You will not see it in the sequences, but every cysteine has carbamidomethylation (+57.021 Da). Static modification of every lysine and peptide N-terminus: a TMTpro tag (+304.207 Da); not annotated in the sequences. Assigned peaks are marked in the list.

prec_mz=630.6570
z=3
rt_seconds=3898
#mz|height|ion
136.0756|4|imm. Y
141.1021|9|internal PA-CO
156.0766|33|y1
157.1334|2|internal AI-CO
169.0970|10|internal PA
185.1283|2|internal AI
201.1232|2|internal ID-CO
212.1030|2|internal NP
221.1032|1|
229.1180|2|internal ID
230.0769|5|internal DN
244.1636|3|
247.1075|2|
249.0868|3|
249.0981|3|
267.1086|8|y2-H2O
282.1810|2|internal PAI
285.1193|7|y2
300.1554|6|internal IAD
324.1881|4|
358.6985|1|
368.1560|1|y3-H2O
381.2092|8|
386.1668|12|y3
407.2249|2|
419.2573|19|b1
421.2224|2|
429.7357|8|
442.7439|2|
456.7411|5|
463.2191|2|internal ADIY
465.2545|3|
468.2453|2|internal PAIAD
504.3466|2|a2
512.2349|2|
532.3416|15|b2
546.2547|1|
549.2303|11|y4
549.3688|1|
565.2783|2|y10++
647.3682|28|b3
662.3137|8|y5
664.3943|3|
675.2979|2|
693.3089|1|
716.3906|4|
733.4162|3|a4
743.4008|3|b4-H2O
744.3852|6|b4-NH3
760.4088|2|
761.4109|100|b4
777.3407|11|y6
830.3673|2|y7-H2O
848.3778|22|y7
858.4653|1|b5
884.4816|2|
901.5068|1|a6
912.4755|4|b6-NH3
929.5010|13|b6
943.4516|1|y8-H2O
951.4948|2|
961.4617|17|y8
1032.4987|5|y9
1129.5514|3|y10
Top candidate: NIDNPAIADIYTEH [99%]
Modifications: only the fixed ones | Elemental formula: C77[13C]7H129N19[15N]2O28 | Precursor mass error: +0.0 ppm | Explained intensity: 85% | Species: Mus musculus | Specificity: one end was not made by the enzyme

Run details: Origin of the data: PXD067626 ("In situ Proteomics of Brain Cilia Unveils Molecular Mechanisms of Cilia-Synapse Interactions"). organism=Mus musculus. The proteins had been digested by trypsin. The fragments were produced by HCD.